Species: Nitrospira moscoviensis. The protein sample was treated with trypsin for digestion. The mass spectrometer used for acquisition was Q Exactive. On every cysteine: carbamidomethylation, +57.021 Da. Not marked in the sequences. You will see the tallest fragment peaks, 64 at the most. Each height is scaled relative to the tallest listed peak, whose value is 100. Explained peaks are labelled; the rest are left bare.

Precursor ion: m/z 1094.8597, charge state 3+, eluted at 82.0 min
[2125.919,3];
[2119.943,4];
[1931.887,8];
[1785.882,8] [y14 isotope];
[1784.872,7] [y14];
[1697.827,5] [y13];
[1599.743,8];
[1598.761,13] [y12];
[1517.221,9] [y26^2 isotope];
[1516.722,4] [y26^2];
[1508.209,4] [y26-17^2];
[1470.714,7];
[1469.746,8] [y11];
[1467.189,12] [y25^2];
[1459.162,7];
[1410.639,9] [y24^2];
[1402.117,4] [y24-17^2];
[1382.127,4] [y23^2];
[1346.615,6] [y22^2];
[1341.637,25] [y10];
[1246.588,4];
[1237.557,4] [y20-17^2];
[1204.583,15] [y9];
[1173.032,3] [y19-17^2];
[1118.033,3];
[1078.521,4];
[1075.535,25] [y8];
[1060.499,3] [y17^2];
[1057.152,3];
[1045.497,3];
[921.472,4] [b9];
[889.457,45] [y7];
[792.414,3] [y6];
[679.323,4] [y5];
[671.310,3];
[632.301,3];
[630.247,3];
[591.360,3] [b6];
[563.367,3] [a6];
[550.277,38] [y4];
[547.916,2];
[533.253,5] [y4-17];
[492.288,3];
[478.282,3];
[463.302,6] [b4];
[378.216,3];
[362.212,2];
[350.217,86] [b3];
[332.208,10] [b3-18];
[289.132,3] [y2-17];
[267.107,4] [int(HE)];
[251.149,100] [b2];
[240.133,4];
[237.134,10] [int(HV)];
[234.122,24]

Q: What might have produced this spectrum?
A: IHVIGASNEQNGMFSVEKHEWPIEPFMR - confident, 99%

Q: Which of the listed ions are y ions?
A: y4, y5, y6, y7, y8, y9, y10, y11, y12, y13, y14, y17, y22, y23, y24, y25 and y26.

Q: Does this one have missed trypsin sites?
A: Missed cleavage count: 1; located after K18.